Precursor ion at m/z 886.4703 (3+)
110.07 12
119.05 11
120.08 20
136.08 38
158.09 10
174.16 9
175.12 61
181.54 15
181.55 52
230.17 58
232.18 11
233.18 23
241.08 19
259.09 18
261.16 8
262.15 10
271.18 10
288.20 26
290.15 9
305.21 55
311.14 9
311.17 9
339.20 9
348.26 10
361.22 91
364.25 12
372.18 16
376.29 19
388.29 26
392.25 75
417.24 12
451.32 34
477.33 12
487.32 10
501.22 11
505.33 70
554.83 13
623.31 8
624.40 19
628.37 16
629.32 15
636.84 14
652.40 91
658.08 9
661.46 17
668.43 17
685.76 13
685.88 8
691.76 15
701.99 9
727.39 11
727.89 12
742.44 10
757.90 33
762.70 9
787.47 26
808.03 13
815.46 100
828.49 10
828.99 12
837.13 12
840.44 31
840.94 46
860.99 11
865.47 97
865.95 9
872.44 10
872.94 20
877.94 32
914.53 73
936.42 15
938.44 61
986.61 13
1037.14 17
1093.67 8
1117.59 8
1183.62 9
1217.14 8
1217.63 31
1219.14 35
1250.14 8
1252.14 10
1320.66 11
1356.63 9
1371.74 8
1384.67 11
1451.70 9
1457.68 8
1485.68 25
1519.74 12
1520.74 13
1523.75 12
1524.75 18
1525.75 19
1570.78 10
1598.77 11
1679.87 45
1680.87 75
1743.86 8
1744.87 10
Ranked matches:
* [+304.2071]-SIFYVPEM[+15.9949]K[+304.2071]PSMFDVSR (prob. 0.98)
Elemental formula: C109[13C]14H191N23[15N]4O33S2
Calculated monoisotopic mass: 2656.3890 Da
Precursor mass error: +0.0 ppm
Cleavages seen: 11 of 16
Species: Mus musculus
Identified fragments:
ion	m/z
imm. F	120.08
imm. Y	136.08
y1-NH3	158.09
y1	175.12
y2	262.15
tag ion	305.21
y3	361.22
a1	364.25
b1	392.25
a2	477.33
b2-H2O	487.32
b2	505.33
y5	623.31
a3	624.40
b3	652.40
y9++	685.88
a4	787.47
b4	815.46
y12-CH4SO++	840.44
y12-CH4SO++ M+1	840.94
y12++	872.44
y12++ M+1	872.94
b5	914.53
y8	938.44
y12-CH4SO	1679.87
y12-CH4SO M+1	1680.87
y12	1743.86
y12 M+1	1744.87

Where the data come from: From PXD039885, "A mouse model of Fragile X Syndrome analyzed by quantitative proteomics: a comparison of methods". This sample is of Mus musculus origin. Cleaved with trypsin. The instrument in this experiment was Orbitrap Eclipse; ions were fragmented by HCD.